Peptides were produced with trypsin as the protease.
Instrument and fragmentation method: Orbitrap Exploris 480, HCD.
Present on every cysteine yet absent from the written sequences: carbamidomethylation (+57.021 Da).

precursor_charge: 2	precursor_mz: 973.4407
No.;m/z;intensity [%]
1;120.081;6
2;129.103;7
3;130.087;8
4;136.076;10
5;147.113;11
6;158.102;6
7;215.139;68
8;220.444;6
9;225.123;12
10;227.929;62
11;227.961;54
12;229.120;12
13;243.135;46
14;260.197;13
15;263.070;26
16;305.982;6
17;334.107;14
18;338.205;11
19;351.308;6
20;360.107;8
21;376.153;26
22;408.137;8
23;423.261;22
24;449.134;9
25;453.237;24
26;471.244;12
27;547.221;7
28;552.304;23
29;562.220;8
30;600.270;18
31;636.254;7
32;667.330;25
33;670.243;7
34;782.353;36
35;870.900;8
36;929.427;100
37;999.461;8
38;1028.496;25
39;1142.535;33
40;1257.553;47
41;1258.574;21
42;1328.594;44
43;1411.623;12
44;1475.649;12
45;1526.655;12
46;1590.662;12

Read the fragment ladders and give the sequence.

Neutral mass 1944.867 Da (precursor m/z 973.4407, 2+).

y ladder, read from the C-terminal end, beginning with water plus a proton (19.018):
y1 147.113: +128.095 = K
y2 260.197: +113.084 = L/I
y3 423.261: +163.064 = Y
y4 552.304: +129.043 = E
y5 667.330: +115.026 = D
y6 782.353: +115.023 = D
y7 929.427: +147.074 = F
y8 1028.496: +99.069 = V
y9 1142.535: +114.039 = N
y10 1257.553: +115.018 = D
y11 1328.594: +71.041 = A
y12 1475.649: +147.055 = M(+15.99)
y13 1590.662: +115.013 = D
MH+ - last y ion: 355.21 = residues left unassigned

The b series goes from the N-terminus, and its starting value is a proton (1.007):
b2 243.135: +242.128 = possibly E + L/I, or K + N (order not shown)
b4 471.244: +228.109 = possibly D + L/I, or E + V, or M + P (order not shown)

From b 243.135, y 1590.662 and the neutral mass: 113.08 = L/I

These steps get as far as <gap 242.128>LDM[+15.9949]ADNVFDDEYLK, leaving the gaps open. I and L are not distinguished.

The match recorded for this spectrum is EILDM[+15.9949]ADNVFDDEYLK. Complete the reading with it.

The gap of 242.128 is EI, calculated 242.127.
Peptide mass: 1944.866 Da (calculated).

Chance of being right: 99%
Explained peaks: 147.11 = y1, 260.20 = y2, 423.26 = y3, 552.30 = y4, 667.33 = y5, 782.35 = y6, 929.43 = y7, 1028.50 = y8, 1142.54 = y9, 1257.55 = y10, 1328.59 = y11, 1475.65 = y12, 1590.66 = y13, 243.14 = b2, 471.24 = b4, 129.10 = y1-18, 130.09 = y1-17, 1526.66 = y13-64, 225.12 = b2-18, 338.21 = b3-18, 453.24 = b4-18, 600.27 = b5-18, 215.14 = a2, 229.12 = LD internal, 263.07 = DM[+15.9949] internal, 334.11 = DM[+15.9949]A internal, 376.15 = LDM[+15.9949] internal, 408.14 = DEY internal, 449.13 = DM[+15.9949]AD internal, 120.08 = F immonium, 136.08 = Y immonium